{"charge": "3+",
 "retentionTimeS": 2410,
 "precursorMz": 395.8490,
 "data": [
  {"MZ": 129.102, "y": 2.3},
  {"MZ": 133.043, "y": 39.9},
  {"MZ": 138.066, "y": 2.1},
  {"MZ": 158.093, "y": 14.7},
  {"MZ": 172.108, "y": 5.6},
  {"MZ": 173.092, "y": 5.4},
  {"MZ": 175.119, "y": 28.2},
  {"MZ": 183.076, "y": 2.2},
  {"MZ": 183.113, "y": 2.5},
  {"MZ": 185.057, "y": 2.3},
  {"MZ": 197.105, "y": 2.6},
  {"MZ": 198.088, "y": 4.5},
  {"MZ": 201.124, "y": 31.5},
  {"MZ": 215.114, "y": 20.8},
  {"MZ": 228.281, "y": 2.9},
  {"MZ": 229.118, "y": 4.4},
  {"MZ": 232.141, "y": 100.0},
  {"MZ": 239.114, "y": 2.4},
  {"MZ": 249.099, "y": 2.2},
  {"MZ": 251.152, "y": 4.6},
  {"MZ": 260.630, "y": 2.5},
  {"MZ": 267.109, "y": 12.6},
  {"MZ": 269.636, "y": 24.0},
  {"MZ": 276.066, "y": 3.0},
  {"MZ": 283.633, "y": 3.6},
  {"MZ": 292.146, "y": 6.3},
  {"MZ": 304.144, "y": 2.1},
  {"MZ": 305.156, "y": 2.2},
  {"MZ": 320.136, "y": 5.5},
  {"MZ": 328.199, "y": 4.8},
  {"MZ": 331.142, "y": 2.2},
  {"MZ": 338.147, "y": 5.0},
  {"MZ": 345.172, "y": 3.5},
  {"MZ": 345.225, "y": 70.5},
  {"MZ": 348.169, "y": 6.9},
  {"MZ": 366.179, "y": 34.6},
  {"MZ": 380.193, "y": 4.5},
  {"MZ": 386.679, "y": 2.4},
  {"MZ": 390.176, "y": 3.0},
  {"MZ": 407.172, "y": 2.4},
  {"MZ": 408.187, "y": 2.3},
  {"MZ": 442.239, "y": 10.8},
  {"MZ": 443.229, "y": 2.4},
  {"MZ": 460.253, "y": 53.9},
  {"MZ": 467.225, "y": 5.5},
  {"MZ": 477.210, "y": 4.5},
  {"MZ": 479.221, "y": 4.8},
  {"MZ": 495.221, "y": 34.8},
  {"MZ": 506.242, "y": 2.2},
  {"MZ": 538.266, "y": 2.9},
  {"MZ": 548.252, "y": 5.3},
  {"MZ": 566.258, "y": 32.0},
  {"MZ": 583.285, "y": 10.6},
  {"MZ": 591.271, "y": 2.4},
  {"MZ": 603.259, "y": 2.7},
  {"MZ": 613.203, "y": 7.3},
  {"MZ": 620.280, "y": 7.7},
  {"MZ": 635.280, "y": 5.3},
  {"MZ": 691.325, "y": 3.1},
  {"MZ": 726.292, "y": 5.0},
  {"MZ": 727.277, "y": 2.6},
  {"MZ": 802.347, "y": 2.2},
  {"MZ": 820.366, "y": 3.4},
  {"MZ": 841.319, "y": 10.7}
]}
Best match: DLHEAC(+57.02)DLGR (confidence 99%)
Error: +0.6 ppm | Explained intensity: 84% | Backbone bonds with an ion: 8 of 9 | Measured neutral mass: 1184.525 Da | Order not fixed by the main ion series: D1-L2
Marked peaks:
y2	232.14
y3	345.23
y4	460.25
immonium C(cam)	133.04
b4	495.22
b3	366.18
b5	566.26
a2	201.12
y1	175.12
y2-NH3	215.11
y1-NH3	158.09
int. HE	267.11
y4-H2O	442.24
b7	841.32
y5	620.28
b3-H2O	348.17
a4	467.23
int. HEA-H2O	320.14
b5-H2O	548.25
int. HEA	338.15
b6	726.29
y3-NH3	328.20
y8(2+)	479.22
int. LH	251.15
int. LHE	380.19
b4-H2O	477.21
b2	229.12
b5(2+)	283.63
y7	820.37
y6	691.33
int. C(+57.02)D	276.07
prec-NH3(3+)	390.18
a5	538.27
y5-NH3	603.26
int. HE-CO	239.11
y4-NH3	443.23
y7-H2O	802.35
int. HE-H2O	249.10

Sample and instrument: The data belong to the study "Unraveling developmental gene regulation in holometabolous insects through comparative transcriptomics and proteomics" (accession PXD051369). Organism of origin: Bombyx mori. Sample conditions: material: whole animal; time: pupa, day 3 post-pupation; stage: pupa. Protease: trypsin. The peptide ions were fragmented by HCD; the mass spectrometer was Orbitrap Exploris 480.